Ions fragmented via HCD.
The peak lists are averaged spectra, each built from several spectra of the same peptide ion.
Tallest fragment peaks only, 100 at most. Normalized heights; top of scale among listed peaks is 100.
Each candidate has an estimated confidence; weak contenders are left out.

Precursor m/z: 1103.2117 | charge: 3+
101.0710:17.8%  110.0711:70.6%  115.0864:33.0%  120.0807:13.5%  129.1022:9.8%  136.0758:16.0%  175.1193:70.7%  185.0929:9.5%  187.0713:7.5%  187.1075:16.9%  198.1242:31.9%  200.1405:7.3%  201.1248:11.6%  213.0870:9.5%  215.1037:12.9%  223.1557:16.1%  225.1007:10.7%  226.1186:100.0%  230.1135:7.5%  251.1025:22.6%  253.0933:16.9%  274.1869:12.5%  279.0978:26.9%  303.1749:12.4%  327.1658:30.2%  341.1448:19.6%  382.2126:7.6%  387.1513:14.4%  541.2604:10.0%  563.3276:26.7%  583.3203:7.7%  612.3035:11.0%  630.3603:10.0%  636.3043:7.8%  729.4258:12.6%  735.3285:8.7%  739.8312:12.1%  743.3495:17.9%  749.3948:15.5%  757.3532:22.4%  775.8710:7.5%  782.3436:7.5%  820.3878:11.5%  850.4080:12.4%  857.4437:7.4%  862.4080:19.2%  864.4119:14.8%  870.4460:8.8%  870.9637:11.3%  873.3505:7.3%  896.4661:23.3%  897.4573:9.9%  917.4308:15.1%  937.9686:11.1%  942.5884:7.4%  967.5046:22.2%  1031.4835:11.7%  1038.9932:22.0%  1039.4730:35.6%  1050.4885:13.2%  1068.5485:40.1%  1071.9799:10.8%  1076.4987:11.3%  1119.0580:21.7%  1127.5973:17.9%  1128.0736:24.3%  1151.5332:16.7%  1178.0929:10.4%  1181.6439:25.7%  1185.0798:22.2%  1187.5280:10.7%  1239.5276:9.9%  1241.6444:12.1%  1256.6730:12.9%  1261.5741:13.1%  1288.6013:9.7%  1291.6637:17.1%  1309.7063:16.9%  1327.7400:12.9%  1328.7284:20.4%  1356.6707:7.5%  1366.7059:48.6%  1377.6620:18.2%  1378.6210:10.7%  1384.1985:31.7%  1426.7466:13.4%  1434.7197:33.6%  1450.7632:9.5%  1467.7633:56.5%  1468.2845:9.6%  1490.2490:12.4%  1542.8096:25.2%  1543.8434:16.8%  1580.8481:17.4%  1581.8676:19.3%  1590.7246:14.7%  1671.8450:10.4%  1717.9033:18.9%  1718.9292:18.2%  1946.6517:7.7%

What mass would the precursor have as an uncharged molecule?
In daltons, 3306.613, from (m/z − 1.00728) × 3.

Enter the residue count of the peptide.
30 residues in total.

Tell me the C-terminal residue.
R, arginine.

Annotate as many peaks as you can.
175.1193,y1 +R
303.1749,y2 +Q
563.3276,y4 +FI
749.3948,y6 +GE
896.4661,y7 +F
967.5046,y8 +A
1068.5485,y9 +T
1181.6439,y10 +L
1309.7063,y11 +Q
1366.7059,y12 +G
1467.7633,y13 +T
1580.8481,y14 +L
1717.9033,y15 +H
1185.0798,y21(2+)
1241.6444,y22(2+) +I
1384.1985,y25(2+) +GEV
1434.7197,y26(2+) +T
215.1037,b2 +VD
541.2604,b5 +PQT
1076.4987,b10
1261.5741,b12 +QG
1590.7246,b15 +TLD
864.4119,b16(2+) +H
1291.6637,y11-H2O
1450.7632,y13-NH3
1490.2490,y27-NH3(2+)
1187.5280,b11-NH3
187.1075,a2
327.1658,internal PQT
341.1448,internal DPQ
612.3035,internal PQTGEV
101.0710,immonium Q
110.0711,immonium H
120.0807,immonium F
897.4573,y7 13C
1581.8676,y14 13C
1718.9292,y15 13C

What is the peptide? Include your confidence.
VDPQTGEVIDQGTLDHLTGQLTAFGEFIQR + a sodium ion in place of a proton (+21.982 Da) (site open) (prob. 0.99)

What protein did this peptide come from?
Quinone reductase (chrR, P0AGE6), residues 156 to 185.

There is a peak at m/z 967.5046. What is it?
m/z 967.5046 is labelled y8, which refers to the last 8 residues (AFGEFIQR), charge 1+.